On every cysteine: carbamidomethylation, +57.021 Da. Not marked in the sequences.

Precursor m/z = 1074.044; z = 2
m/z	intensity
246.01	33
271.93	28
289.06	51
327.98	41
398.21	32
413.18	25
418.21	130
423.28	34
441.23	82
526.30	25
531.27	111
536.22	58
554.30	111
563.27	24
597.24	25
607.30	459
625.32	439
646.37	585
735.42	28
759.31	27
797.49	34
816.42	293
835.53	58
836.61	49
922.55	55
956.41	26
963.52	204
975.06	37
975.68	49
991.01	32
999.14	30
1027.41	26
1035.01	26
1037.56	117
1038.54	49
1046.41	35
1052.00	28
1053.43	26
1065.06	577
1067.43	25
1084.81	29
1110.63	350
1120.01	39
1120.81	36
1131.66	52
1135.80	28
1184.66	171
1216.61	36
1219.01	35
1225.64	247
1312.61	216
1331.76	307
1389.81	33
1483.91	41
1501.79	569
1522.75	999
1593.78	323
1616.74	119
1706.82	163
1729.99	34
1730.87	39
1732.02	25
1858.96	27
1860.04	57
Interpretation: TPEILAPISDFFGIDIENR
How sure: high
Modifications: none; Bond coverage: 14 of 18; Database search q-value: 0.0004
Fragment annotation:
246.01	33	n/a
271.93	28	n/a
289.06	51	y2
327.98	41	n/a
398.21	32	n/a
413.18	25	a4
418.21	130	y3
423.28	34	b4-H2O
441.23	82	b4
526.30	25	a5
531.27	111	y4
536.22	58	b5-H2O
554.30	111	b5
563.27	24	n/a
597.24	25	n/a
607.30	459	b6-H2O
625.32	439	b6
646.37	585	y5
735.42	28	n/a
759.31	27	y6
797.49	34	y14^2
816.42	293	y7
835.53	58	b8
836.61	49	n/a
922.55	55	b9
956.41	26	n/a
963.52	204	y8
975.06	37	y17^2
975.68	49	n/a
991.01	32	n/a
999.14	30	n/a
1027.41	26	n/a
1035.01	26	n/a
1037.56	117	b10
1038.54	49	b10+i
1046.41	35	n/a
1052.00	28	n/a
1053.43	26	n/a
1065.06	577	precursor-H2O^2
1067.43	25	n/a
1084.81	29	n/a
1110.63	350	y9
1120.01	39	n/a
1120.81	36	n/a
1131.66	52	n/a
1135.80	28	n/a
1184.66	171	b11
1216.61	36	n/a
1219.01	35	n/a
1225.64	247	y10
1312.61	216	y11
1331.76	307	b12
1389.81	33	n/a
1483.91	41	b14-H2O
1501.79	569	b14
1522.75	999	y13
1593.78	323	y14
1616.74	119	b15
1706.82	163	y15
1729.99	34	b16
1730.87	39	b16+i
1732.02	25	n/a
1858.96	27	b17
1860.04	57	n/a

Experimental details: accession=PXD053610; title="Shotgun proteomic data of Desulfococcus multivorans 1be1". Species of origin: Desulfococcus multivorans DSM 2059. Experimental condition: strain: 1be1 (DSM 2059); material: cells; extract: whole-cell lysate, tryptic digest (soluble proteins, shotgun). Digestion was done with trypsin. Data were collected on Bruker Daltonics amaZon series. The fragment scans are low resolution (about ±0.5 m/z).